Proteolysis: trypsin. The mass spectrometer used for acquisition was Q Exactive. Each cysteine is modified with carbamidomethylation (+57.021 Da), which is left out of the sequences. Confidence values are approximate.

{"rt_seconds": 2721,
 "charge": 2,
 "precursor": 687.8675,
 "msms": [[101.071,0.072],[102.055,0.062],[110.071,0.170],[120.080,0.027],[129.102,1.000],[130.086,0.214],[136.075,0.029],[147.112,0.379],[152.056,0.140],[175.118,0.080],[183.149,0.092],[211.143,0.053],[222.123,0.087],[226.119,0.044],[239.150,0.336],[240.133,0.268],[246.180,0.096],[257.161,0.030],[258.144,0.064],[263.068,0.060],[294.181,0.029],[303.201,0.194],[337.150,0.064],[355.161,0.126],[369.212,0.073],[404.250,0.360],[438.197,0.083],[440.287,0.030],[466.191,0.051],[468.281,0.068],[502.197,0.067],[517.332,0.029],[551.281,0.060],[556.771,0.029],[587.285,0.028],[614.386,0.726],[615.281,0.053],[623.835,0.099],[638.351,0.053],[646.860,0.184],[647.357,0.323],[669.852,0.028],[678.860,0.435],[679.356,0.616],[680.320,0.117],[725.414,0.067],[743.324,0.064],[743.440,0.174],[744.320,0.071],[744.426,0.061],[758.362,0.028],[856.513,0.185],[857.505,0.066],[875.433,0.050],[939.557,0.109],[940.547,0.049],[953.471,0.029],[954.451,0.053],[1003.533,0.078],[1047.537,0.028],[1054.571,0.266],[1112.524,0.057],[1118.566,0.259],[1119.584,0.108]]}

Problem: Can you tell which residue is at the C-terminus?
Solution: K = lysine.

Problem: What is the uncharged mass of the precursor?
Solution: 1373.720 Da, the result of (m/z minus 1.00728) times 2.

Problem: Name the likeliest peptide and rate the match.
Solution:
- QKDM[+15.9949]LEPITGVK, probability 99%

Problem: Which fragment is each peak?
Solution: 129.102 -> y1-H2O, 614.386 -> y6, 679.356 -> parent-NH3^2+, 678.860 -> parent-H2O^2+, 147.112 -> y1, 404.250 -> y4, 239.150 -> b2-H2O, 240.133 -> b2-NH3, 1054.571 -> y10-CH4SO, 1118.566 -> y10, 130.086 -> y1-NH3, 303.201 -> y3, 856.513 -> y8, 355.161 -> b3-NH3, 623.835 -> y11^2+, 246.180 -> y2, 183.149 -> int PI-CO, 369.212 -> int PITG, 101.071 -> a1, 744.320 -> b6-NH3, 468.281 -> int PITGV, 725.414 -> y7-H2O, 502.197 -> b4-NH3, 258.144 -> int TGV, 102.055 -> imm. E, 263.068 -> int DM[+15.9949], 551.281 -> y10-NH3^2+, 1112.524 -> b10-NH3, 615.281 -> b5-NH3, 211.143 -> int PI, 954.451 -> b8-NH3, 257.161 -> b2, 556.771 -> b10-NH3^2+, 517.332 -> y5, 953.471 -> b8-H2O